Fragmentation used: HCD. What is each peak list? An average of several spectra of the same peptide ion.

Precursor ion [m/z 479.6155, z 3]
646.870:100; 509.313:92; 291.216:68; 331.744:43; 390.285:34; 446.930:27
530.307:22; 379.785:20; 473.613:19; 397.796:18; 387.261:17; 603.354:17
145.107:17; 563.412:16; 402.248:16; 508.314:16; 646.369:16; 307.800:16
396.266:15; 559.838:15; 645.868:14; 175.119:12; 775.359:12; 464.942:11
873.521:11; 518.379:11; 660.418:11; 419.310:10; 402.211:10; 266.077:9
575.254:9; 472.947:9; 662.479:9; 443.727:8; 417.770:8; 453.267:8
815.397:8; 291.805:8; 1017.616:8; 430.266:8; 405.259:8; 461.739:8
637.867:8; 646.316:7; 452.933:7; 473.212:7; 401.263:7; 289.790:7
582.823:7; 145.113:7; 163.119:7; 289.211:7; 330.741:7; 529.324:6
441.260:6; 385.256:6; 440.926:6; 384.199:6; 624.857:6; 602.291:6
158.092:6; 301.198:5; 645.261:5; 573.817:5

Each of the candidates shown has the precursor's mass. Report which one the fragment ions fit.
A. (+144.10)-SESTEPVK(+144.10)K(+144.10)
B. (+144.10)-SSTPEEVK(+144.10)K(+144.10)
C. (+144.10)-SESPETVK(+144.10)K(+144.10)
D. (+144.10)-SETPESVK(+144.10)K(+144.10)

B ((+144.10)-SSTPEEVK(+144.10)K(+144.10)).

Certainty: 99%
Peak assignments:
intact tag 145.107
y1 291.216
y3^2 331.744
y4-H2O^2 387.261
y4^2 396.266
b3-H2O 402.211
precursor-H2O^3 473.613
y6^2 509.313
y7^2 559.838
y2 563.412
b8^2 573.817
y8^2 603.354
b5 646.316
y3 662.479
b6 775.359
y6 1017.616